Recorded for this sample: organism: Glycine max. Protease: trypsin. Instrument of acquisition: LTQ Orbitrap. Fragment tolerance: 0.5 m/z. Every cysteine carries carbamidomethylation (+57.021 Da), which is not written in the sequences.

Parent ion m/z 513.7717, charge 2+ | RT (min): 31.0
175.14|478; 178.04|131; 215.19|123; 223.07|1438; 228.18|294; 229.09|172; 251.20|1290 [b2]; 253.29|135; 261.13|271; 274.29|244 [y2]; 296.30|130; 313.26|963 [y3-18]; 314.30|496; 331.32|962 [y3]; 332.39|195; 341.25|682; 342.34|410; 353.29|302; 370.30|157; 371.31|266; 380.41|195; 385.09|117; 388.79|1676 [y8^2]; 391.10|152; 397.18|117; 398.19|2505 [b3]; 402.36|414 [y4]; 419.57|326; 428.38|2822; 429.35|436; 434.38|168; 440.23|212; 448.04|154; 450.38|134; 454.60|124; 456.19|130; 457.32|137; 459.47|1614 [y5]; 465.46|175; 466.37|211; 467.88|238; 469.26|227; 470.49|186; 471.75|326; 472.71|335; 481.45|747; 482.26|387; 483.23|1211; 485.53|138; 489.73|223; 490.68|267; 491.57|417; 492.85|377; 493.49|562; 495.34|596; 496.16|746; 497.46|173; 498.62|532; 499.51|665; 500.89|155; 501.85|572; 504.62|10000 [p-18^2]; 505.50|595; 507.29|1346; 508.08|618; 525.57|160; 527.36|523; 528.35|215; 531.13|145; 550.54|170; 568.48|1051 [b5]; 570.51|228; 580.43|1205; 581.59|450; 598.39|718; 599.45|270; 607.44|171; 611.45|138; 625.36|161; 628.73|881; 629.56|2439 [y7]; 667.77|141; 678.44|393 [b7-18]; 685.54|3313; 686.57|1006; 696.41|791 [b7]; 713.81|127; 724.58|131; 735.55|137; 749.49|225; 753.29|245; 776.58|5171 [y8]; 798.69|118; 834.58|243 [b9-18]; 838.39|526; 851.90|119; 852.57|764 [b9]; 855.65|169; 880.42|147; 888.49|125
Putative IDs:
  SYFLGGAGVR (very high, 99%)
Precursor mass error: -0.6 ppm; Intensity explained: 47%; Bonds covered: 7 of 9; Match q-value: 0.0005; Residues the ladder does not order: S1-Y2, L4-G5